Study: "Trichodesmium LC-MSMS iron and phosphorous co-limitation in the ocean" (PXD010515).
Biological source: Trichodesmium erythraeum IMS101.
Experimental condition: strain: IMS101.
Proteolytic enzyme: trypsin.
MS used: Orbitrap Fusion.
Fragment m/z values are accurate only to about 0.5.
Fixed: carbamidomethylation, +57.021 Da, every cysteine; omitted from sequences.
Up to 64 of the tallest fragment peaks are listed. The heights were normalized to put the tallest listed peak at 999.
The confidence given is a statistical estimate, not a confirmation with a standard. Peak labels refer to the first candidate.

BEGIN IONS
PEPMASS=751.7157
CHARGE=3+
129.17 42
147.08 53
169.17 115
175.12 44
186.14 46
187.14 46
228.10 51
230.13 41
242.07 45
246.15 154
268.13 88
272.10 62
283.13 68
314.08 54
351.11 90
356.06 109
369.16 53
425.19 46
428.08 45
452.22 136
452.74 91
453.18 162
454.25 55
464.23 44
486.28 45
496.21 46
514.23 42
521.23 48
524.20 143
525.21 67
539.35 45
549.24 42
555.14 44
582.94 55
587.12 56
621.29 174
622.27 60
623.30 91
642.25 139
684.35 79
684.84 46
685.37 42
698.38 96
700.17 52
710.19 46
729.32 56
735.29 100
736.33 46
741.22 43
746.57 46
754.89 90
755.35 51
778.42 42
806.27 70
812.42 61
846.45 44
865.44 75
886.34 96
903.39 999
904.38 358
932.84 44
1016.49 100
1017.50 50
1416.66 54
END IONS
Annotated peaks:
* 175.12 = y1
* 246.15 = y2
* 621.29 = y5
* 735.29 = y6
* 806.27 = y7
* 903.39 = y8
* 452.22 = y8^2
* 1016.49 = y9
* 1416.66 = y13
* 356.06 = b3
* 453.18 = b4
* 228.10 = y2-H2O
* 886.34 = y8-NH3
* 425.19 = a4
* 524.20 = y4 or b5
* 623.30 = b6 or y11^2
* 454.25 = b4 13C
* 622.27 = y5 13C
* 736.33 = y6 13C
* 904.38 = y8 13C
* 1017.50 = y9 13C
Call: (pyro)-QLMPAVTIGNTQIPANPYDAR, probability 0.99
Modifications: cyclisation to pyroglutamate on the N-terminus
Precursor mass error: -0.3 ppm
Bonds covered: 10 of 20
Protein match: Peptidase S8 and S53, subtilisin, kexin, sedolisin (Tery_2362, Q112J2)
Protein's organism: Trichodesmium erythraeum